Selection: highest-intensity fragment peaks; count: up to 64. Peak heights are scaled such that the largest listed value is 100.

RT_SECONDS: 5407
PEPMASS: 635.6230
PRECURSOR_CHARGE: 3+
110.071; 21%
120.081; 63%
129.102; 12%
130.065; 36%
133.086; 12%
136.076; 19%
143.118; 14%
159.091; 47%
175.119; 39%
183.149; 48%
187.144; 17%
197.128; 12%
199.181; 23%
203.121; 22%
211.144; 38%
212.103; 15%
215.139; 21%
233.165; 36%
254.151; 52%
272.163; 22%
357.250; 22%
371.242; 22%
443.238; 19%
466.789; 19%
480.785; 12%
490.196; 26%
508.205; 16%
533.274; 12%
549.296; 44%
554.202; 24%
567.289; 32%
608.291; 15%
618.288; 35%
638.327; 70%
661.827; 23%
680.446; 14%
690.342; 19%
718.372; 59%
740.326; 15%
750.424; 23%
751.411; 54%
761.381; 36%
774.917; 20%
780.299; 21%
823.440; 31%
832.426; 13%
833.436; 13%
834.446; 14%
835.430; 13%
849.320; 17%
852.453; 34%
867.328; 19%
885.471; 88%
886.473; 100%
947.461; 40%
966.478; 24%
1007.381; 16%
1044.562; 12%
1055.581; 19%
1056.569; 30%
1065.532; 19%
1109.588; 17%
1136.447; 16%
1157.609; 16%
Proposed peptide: HWDDPESWTLATYQR (confident, 99%)
Modifications: none
Elemental formula: C86H117N23O27
Theoretical neutral mass: 1903.8489 Da
Mass error: -0.9 ppm
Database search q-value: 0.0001
Protein match: NADH-quinone oxidoreductase subunit F (nuoF, P9WIV7)
Precursor neutral mass: 1903.847 Da
Residues the ladder does not order: H1-D4, P5-E6, T12-Q14
Peak labels:
imm. H: 110.071
imm. Y: 136.076
imm. W: 159.091
y1: 175.119
b4: 554.202
y4: 567.289
y5: 638.327
y6: 751.411
b6: 780.299
y7-H2O: 834.446
y7-NH3: 835.430
b7-H2O: 849.320
y7: 852.453
b7: 867.328
b9-H2O: 1136.447

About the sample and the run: Sample: Mycobacterium tuberculosis H37Rv. Proteolysis was carried out with trypsin. Measured on Orbitrap Eclipse.